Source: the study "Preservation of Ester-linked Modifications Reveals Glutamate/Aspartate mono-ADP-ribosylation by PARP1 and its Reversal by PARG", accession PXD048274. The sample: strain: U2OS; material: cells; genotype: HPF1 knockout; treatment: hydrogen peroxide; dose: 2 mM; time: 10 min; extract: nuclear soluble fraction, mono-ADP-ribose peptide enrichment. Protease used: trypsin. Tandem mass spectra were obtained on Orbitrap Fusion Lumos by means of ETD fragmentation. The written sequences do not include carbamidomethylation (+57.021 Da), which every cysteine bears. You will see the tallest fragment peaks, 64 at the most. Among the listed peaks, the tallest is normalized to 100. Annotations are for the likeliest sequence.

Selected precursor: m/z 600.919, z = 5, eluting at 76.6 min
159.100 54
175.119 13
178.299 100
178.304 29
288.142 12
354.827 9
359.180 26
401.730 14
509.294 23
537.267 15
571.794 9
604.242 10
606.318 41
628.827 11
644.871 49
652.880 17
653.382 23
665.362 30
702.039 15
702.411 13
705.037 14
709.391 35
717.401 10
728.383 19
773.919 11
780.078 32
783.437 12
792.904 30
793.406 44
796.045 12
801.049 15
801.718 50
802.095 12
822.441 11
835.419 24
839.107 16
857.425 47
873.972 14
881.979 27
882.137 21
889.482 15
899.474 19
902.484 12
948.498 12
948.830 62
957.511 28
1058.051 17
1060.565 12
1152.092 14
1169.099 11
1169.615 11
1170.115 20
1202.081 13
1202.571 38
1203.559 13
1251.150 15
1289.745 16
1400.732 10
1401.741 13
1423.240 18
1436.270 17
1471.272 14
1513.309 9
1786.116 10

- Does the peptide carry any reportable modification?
  None.

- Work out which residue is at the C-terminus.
  The residue is arginine (R).

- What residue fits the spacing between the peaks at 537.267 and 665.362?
  The gap comes to 128.095. The residue that fits is lysine (K), residue mass 128.095.

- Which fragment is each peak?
  175.119 is y1; 159.100 is z1; 288.142 is z2; 359.180 is z3; 401.730 is z7^2; 889.482 is z8; 509.294 is z9^2; 644.871 is z12^2; 709.391 is z13^2; 773.919 is z14^2; 873.972 is z16^2; 822.441 is z22^3; 537.267 is c4; 665.362 is c5; 899.474 is c7; 728.383 is c12^2; 792.904 is c13^2; 857.425 is c14^2; 705.037 is c18^3; 839.107 is c22^3; 948.498 is c25^3; 702.411 is z6+H; 1289.745 is z12+H; 793.406 is c13^2 iso1

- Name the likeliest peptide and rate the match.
  DYIQKHPELNISEEGITKSTLTKAER (almost certain)

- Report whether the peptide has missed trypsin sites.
  3, after K5, K18 and K23.

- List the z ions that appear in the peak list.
  z1, z2, z3, z7, z8, z9, z12, z13, z14, z16 and z22.

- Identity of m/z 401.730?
  m/z 401.730 is assigned as z7^2, that is, the last 7 residues (TLTKAER), charge 2+.